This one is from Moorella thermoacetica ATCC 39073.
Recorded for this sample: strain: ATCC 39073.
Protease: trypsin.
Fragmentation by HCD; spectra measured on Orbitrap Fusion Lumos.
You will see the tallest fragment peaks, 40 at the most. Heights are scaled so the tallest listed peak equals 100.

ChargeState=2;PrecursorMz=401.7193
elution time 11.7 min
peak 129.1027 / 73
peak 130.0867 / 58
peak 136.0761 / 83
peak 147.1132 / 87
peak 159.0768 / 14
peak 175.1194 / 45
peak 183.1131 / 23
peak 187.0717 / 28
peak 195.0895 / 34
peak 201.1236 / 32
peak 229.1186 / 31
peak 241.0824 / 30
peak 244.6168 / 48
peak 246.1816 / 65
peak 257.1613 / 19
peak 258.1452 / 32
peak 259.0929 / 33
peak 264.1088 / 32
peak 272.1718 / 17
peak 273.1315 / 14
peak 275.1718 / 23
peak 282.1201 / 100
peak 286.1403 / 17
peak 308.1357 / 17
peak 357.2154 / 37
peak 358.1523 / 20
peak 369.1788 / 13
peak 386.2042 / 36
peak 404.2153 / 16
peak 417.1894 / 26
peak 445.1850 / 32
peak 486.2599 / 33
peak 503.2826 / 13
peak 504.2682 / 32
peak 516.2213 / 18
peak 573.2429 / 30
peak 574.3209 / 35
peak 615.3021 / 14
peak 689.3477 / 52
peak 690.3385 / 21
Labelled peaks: 147.1132 y1, 275.1718 y2, 404.2153 y3, 503.2826 y4, 574.3209 y5, 689.3477 y6, 229.1186 b2, 129.1027 y1-H2O, 130.0867 y1-NH3, 257.1613 y2-H2O, 258.1452 y2-NH3, 386.2042 y3-H2O, 486.2599 y4-NH3, 201.1236 a2, 286.1403 DAV internal
Interpretation: IDAVEQK (0.99)
Monoisotopic mass: 801.4232 Da
Mass error: +1.0 ppm
Stretches of unproven order: none
Further peaks fit a co-eluting peptide: SGHYAGEEEVK/3 at m/z 402.52, with 246.1816 y2, 282.1201 b3, 445.1850 b4, 504.2682 y4, 516.2213 b5, 573.2429 b6